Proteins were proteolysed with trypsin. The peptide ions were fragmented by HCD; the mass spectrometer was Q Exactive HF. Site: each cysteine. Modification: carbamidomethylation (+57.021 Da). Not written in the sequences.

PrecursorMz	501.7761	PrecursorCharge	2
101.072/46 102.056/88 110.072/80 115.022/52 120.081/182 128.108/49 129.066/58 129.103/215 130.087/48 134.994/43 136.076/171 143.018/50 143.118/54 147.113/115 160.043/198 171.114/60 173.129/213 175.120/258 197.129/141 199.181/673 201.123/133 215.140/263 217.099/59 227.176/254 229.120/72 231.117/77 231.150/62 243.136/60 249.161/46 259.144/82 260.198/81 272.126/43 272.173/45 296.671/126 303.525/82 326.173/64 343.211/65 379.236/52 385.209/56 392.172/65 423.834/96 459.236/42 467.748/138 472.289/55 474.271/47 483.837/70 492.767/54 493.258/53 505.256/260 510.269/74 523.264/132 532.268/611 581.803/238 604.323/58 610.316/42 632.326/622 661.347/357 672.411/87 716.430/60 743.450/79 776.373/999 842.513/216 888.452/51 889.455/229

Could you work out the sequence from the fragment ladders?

From precursor m/z 501.7761 and charge 2+, the neutral mass comes to 1001.538 Da.

y series, read from the C-terminus, starting from water plus a proton (19.018):
y1 175.120: +156.102 = R
y3 392.172: +217.052 = a gap that could be C(+57.02) + G
y4 505.256: +113.084 = L/I
y5 604.323: +99.067 = V
y6 661.347: +57.024 = G
y7 776.373: +115.026 = D
y8 889.455: +113.082 = L/I
From the last y ion up to MH+: 113.09 = L/I

So far the sequence reads LLDGVL[gap 217.052]R, with masses in place of the unread parts. L = Leu or Ile.

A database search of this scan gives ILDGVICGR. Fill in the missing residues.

217.052: C(+57.02)G, 217.052 by calculation
The whole peptide comes to 1001.533 Da, against 1001.538 measured.

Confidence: almost certain
Annotated peaks:
  175.12 y1
  199.18 a2
  227.18 b2
  272.13 internal DGV
  385.21 internal LDGV
  392.17 y3
  492.77 prec-H2O(2+)
  493.26 prec-NH3(2+)
  505.26 y4
  604.32 y5
  661.35 y6
  776.37 y7
  889.46 y8